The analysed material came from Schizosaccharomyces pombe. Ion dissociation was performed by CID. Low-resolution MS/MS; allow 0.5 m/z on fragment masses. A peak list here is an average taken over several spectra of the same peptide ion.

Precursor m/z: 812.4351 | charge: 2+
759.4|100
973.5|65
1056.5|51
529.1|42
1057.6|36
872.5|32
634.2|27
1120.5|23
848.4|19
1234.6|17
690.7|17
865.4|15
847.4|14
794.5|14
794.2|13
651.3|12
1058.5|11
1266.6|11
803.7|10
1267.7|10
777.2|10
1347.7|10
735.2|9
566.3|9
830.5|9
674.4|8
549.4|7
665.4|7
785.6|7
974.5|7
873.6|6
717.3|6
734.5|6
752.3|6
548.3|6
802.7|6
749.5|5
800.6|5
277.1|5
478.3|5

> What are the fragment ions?
478.3 y4
549.4 y5 +A
759.4 y7 +PI
872.5 y8 +L
973.5 y9 +T
1120.5 y10 +F
1234.6 y11 +N
1347.7 y12 +L
674.4 y12++
277.1 b2 +FE
651.3 b5 +LNF
752.3 b6 +T
865.4 b7 +L
665.4 y12-H2O++
634.2 b5-NH3
734.5 b6-H2O
735.2 b6-NH3
847.4 b7-H2O
848.4 b7-NH3
803.7 parent-H2O++
873.6 y8 isotope
974.5 y9 isotope

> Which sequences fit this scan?
1. FELNFTLPIATTEK	99%

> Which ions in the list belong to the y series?
y4, y5, y7, y8, y9, y10, y11 and y12.

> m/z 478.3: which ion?
The ion y4 accounts for m/z 478.3: the last 4 residues (TTEK), charge 1+.

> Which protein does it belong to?
SAM50-like protein SPAC17C9.06 (SPAC17C9.06, Q10478), residues 446 to 459.